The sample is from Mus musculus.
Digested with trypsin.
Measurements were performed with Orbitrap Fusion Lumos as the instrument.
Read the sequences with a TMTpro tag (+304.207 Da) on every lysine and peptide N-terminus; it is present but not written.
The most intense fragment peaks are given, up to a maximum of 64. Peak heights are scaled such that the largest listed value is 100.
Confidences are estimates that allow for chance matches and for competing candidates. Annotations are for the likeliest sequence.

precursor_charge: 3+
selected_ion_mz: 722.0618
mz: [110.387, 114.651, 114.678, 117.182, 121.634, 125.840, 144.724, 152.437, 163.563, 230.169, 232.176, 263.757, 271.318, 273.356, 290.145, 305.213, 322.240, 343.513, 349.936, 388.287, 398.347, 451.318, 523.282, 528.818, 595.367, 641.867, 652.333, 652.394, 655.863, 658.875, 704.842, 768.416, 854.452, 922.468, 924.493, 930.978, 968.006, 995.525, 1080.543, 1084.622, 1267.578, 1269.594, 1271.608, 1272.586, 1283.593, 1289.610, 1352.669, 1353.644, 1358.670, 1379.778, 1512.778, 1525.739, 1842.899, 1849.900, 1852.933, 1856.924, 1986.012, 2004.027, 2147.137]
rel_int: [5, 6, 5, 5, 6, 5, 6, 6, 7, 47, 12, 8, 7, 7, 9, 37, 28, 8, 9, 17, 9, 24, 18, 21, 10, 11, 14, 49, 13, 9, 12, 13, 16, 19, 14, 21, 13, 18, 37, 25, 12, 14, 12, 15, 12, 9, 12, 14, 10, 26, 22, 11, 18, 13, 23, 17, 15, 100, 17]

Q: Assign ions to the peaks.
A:
  451.318 y1
  595.367 y3
  652.394 y4
  854.452 y6
  1080.543 y8
  523.282 b1
  1084.622 b3
  655.863 b5(2+)
  1512.778 b7
  305.213 cleaved tag

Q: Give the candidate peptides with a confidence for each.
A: W(diox)EKPESDGGSK (confidence 90%)

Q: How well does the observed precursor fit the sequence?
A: Theoretical m/z = 722.0616, thus error = +0.3 ppm.

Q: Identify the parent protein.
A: Titin (Ttn, A2ASS6), residues 27105 to 27115.